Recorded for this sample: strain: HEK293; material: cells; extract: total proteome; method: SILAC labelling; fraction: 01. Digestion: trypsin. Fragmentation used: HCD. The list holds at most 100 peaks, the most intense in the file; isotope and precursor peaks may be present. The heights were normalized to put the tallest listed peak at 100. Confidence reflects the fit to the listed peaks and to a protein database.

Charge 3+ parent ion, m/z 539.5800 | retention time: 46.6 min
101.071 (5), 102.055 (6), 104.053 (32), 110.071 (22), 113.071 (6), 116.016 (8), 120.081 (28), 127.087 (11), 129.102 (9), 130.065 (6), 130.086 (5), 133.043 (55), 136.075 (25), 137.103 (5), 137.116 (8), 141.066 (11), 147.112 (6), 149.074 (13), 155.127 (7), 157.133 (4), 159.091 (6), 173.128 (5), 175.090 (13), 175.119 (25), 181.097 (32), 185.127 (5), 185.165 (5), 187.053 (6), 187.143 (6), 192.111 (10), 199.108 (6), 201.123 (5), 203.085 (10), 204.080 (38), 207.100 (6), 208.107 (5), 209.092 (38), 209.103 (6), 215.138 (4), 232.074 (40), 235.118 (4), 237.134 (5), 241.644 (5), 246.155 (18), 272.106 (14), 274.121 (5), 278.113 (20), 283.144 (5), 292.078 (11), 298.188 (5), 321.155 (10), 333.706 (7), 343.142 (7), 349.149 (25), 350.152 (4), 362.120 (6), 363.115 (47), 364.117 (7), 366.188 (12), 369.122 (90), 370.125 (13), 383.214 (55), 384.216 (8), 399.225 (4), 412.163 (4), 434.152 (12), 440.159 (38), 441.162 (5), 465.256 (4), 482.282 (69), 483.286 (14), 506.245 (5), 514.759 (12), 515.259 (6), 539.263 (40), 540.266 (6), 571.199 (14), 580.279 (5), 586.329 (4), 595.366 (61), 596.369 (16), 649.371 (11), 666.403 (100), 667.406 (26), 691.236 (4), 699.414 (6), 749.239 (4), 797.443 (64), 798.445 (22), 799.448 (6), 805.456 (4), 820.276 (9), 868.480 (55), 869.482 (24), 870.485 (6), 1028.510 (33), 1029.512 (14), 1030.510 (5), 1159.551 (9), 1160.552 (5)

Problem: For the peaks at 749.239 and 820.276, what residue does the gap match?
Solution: Taking the difference yields 71.037, in agreement with alanine (A), residue mass 71.037.

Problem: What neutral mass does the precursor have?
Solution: Result 1615.718 Da; calc: (m/z − 1.00728) × 3.

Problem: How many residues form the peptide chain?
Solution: Residues: 14.

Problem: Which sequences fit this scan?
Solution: EPC[Carbamidomethyl]AMC[Carbamidomethyl]AMALVHAR
Chance of being right: 90%
Also possible: none found

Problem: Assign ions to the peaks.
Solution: 175.119 y1 +R, 246.155 y2 +A, 383.214 y3 +H, 192.111 y3++, 482.282 y4 +V, 241.644 y4++, 595.366 y5 +L, 298.188 y5++, 666.403 y6 +A, 333.706 y6++, 797.443 y7 +M, 399.225 y7++, 868.480 y8 +A, 1028.510 y9 +C[Carbamidomethyl], 514.759 y9++, 1159.551 y10 +M, 580.279 y10++, 749.239 b6, 820.276 b7 +A, 366.188 y3-NH3, 465.256 y4-NH3, 649.371 y6-NH3, 506.245 y9-NH3++, 209.092 b2-H2O, 369.122 b3-H2O, 440.159 b4-H2O, 571.199 b5-H2O, 102.055 a1, 199.108 a2, 157.133 AL-CO internal, 175.090 AM-CO internal, 185.127 AL internal, 203.085 AM internal, 204.080 C[Carbamidomethyl]A-CO internal, 209.103 HA internal, 232.074 C[Carbamidomethyl]A internal, 237.134 VH internal, 274.121 AMA internal, 292.078 MC[Carbamidomethyl] internal, 363.115 C[Carbamidomethyl]AM internal, 434.152 AMC[Carbamidomethyl]A internal, 691.236 PC[Carbamidomethyl]AMC[Carbamidomethyl]A internal, 104.053 imm. M, 110.071 imm. H, 133.043 imm. C(cam), 364.117 C[Carbamidomethyl]AM internal 13C, 370.125 b3-H2O 13C, 384.216 y3 13C, 441.162 b4-H2O 13C, 483.286 y4 13C, 515.259 y9++ 13C, 596.369 y5 13C, 667.406 y6 13C, 798.445 y7 13C, 799.448 y7 13C2, 869.482 y8 13C, 870.485 y8 13C2, 1029.512 y9 13C, 1030.510 y9 13C2, 1160.552 y10 13C